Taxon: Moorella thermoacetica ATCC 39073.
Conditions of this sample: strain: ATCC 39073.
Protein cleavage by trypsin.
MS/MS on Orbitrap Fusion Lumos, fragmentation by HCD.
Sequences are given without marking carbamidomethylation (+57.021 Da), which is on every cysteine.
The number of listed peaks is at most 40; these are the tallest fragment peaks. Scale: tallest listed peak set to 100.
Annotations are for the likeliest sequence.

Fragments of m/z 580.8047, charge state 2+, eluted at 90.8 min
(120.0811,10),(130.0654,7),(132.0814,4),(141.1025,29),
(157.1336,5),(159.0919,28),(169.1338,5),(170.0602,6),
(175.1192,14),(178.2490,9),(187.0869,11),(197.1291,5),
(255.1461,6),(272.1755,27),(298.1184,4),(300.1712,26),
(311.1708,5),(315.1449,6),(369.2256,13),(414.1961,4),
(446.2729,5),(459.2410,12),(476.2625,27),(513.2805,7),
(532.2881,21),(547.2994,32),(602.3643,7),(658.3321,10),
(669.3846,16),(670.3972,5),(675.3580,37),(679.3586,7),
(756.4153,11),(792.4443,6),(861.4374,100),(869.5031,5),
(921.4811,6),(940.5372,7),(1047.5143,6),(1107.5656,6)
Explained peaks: 175.1192 = y1 +R, 476.2625 = y4 +PGF, 547.2994 = y5 +A, 675.3580 = y6 +Q, 861.4374 = y7 +W, 1047.5143 = y8 +W, 300.1712 = b2 +LW, 658.3321 = y6-NH3, 272.1755 = a2, 315.1449 = internal WQ, 120.0811 = immonium F, 159.0919 = immonium W
Peptide matches:
- LWWQAPGFR - 99%
Chemical formula: C58H77N15O11
Error: +1.8 ppm
Backbone bonds with an ion: 6 of 8
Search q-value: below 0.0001
Measured neutral mass: 1159.595 Da
Residues whose order the peaks leave open: P6-F8
Another precursor seems to contribute: APVNLHWELFPYPR, charge 3, m/z 580.31; its peaks: 532.2881 = y4, 679.3586 = y5, 792.4443 = y6, 921.4811 = y7, 1107.5656 = y8